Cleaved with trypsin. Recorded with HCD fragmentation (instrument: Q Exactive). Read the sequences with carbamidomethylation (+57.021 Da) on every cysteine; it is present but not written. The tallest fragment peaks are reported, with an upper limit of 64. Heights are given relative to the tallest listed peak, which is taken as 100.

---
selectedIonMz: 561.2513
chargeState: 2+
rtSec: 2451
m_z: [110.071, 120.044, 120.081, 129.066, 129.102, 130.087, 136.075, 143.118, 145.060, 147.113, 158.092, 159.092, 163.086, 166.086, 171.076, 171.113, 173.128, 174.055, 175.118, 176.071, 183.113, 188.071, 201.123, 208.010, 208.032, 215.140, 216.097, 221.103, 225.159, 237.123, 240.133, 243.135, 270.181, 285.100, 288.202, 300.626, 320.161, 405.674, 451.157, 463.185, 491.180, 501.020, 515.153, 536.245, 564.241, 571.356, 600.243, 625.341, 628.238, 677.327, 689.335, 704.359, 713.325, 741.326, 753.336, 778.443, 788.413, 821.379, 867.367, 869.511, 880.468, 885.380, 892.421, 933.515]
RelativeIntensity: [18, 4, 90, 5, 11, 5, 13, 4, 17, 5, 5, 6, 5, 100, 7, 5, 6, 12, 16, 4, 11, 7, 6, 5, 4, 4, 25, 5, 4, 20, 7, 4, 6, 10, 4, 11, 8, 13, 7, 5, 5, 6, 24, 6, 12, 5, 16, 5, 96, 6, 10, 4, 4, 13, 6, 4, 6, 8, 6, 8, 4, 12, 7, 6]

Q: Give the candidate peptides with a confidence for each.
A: HM[+15.9949]DDIISGAF
Confidence: good

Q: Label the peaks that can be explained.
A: [(166.086, "y1"), (628.238, "b5"), (120.081, "imm F"), (216.097, "internal SGA"), (515.153, "b4"), (237.123, "y2"), (110.071, "imm H"), (145.060, "internal SG"), (600.243, "a5"), (405.674, "b7-H2O++"), (741.326, "b6"), (885.380, "b8"), (564.241, "b5-CH4SO"), (183.113, "internal IS-H2O"), (285.100, "b2"), (821.379, "b8-CH4SO"), (451.157, "b4-CH4SO"), (201.123, "internal IS"), (173.128, "internal IS-CO"), (677.327, "b6-CH4SO"), (867.367, "b8-H2O"), (129.066, "internal GA"), (491.180, "internal M[+15.9949]DDI"), (221.103, "b2-CH4SO"), (704.359, "y7-H2O"), (713.325, "a6")]

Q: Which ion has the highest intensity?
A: Assignment for m/z 166.086: y1, i.e. the last residue (F), charge 1+.

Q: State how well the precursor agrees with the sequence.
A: Since the calculated m/z is 561.2502, the error works out to +1.9 ppm.

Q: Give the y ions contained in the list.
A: y1 and y2.

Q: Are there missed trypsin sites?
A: No.